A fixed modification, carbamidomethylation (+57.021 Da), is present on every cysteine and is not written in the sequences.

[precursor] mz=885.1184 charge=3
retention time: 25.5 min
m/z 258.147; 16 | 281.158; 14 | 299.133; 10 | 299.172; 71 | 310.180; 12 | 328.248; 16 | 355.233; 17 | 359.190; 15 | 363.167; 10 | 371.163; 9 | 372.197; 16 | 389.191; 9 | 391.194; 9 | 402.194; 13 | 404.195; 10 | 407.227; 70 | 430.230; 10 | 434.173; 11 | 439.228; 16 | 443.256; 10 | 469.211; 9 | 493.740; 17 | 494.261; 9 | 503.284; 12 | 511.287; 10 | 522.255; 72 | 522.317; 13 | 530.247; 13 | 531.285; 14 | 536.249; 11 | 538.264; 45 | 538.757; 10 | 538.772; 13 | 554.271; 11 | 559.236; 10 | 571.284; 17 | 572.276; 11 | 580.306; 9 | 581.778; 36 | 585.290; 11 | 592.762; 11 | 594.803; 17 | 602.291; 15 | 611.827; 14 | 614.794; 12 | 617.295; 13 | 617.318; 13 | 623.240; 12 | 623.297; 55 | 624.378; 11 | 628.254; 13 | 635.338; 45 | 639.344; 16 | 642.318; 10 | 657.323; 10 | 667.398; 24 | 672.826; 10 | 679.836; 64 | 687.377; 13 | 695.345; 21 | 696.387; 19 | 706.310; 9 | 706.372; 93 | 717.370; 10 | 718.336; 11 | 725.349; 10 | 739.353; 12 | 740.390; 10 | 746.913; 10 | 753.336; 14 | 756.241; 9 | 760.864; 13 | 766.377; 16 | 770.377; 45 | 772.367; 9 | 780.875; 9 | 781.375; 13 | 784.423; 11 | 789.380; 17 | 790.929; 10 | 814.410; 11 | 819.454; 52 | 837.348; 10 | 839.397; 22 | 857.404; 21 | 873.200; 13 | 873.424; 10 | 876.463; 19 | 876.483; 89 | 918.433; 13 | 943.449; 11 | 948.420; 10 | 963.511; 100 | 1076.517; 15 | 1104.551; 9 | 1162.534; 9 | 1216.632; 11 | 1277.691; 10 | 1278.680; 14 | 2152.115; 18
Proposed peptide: NALANSAQSFASTLGSGLSGIALDPYK (confidence 0.98)
Modifications: none
Calculated monoisotopic mass: 2652.3395 Da
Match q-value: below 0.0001
Protein match: Intermembrane lipid transfer protein VPS13 (VPS13, Q07878)
Residues: 2933-2959
Organism: Saccharomyces cerevisiae
Neutral mass: 2652.333 Da
Peak identities: y9 at 963.511, y6 at 706.372, y8 at 876.483, y4 at 522.255, b3 at 299.172, y3 at 407.227, y7 at 819.454, y5 at 635.338, b8 at 770.377, b9-H2O at 839.397, b9 at 857.404, y22-H2O at 2152.115, int GIAL at 355.233, b6 at 571.284, y13^2+ at 639.344, int STLG at 359.190, b3-H2O at 281.158, y5-H2O at 617.318, y14-NH3^2+ at 687.377, y2 at 310.180, int QSF at 363.167, b7 at 642.318, y8-NH3^2+ at 430.230, y13 at 1277.691, b12 at 1162.534

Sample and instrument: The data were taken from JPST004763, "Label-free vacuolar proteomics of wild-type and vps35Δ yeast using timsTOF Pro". The material is from Saccharomyces cerevisiae. The sample: strain: BY4741; material: isolated vacuoles; genotype: vps35 deletion; time: stationary phase. The protease used was trypsin. The mass spectrometer used for acquisition was timsTOF Pro.